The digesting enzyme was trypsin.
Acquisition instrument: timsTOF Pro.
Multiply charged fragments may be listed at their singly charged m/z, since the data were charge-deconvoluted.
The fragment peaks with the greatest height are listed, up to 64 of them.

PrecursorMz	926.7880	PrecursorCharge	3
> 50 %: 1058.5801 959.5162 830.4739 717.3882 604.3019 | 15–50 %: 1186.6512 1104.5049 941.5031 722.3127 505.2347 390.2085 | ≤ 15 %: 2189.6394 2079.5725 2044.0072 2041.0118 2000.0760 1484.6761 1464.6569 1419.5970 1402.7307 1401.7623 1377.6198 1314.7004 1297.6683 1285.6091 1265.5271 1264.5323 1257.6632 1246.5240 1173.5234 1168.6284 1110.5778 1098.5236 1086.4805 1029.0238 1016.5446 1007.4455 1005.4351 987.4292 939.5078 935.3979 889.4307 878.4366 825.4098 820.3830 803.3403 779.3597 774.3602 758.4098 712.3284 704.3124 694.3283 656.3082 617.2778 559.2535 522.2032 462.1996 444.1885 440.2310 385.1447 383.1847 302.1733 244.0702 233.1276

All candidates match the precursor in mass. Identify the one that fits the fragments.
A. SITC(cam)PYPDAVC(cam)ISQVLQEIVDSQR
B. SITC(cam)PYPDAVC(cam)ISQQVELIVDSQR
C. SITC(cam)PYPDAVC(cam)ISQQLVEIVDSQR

Selected: B, SITC(cam)PYPDAVC(cam)ISQQVELIVDSQR.

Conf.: 99%
Peaks accounted for: 390.2085 [y3]; 505.2347 [y4]; 604.3019 [y5]; 717.3882 [y6]; 830.4739 [y7]; 959.5162 [y8]; 1058.5801 [y9]; 1186.6512 [y10]; 1314.7004 [y11]; 1029.0238 [y18++]; 302.1733 [b3]; 462.1996 [b4]; 559.2535 [b5]; 722.3127 [b6]; 1005.4351 [b9]; 1104.5049 [b10]; 1264.5323 [b11]; 1377.6198 [b12]; 1464.6569 [b13]; 941.5031 [y8-H2O]; 1168.6284 [y10-H2O]; 1297.6683 [y11-NH3]; 444.1885 [b4-H2O]; 704.3124 [b6-H2O]; 987.4292 [b9-H2O]; 1086.4805 [b10-H2O]; 1246.5240 [b11-H2O]; 522.2032 [int TC(cam)PY]; 656.3082 [int PDAVC(cam)I]; 1265.5271 [b11 M+1]